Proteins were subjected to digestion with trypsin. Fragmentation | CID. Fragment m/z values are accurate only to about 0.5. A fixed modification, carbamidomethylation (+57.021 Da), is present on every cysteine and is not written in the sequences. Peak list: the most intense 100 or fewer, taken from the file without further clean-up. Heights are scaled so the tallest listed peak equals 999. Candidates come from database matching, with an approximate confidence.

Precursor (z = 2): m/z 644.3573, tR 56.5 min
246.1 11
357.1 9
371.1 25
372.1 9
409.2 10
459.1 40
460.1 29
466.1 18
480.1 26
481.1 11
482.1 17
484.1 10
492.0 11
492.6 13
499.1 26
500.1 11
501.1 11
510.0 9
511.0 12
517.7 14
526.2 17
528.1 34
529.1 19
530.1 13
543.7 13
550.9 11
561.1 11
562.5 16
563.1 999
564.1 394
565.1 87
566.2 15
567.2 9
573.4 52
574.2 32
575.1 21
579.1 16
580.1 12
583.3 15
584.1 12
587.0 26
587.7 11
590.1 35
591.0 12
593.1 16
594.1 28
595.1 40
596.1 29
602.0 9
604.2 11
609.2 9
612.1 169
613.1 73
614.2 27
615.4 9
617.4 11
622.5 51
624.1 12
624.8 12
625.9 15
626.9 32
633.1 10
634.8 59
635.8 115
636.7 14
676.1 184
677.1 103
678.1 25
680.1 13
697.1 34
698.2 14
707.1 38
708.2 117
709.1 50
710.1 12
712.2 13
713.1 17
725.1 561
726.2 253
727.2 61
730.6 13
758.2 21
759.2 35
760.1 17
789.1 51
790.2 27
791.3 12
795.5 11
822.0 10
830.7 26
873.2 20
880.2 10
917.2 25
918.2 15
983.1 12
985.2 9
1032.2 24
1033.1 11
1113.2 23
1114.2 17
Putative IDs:
1) AALDQLLPYQR (firm, 99%)
Modified residues: none
Error: +1.4 ppm
Cleavages seen: 4 of 10
Neutral mass: 1286.700 Da
Peak labels: 563.1 is y4, 676.1 is y5, 917.2 is y7, 459.1 is y7++, 371.1 is b4, 499.1 is b5, 612.1 is b6, 725.1 is b7, 594.1 is b6-H2O, 595.1 is b6-NH3, 707.1 is b7-H2O, 708.2 is b7-NH3, 500.1 is b5 isotope, 564.1 is y4 isotope, 613.1 is b6 isotope, 677.1 is y5 isotope, 709.1 is b7-NH3 isotope, 726.2 is b7 isotope, 918.2 is y7 isotope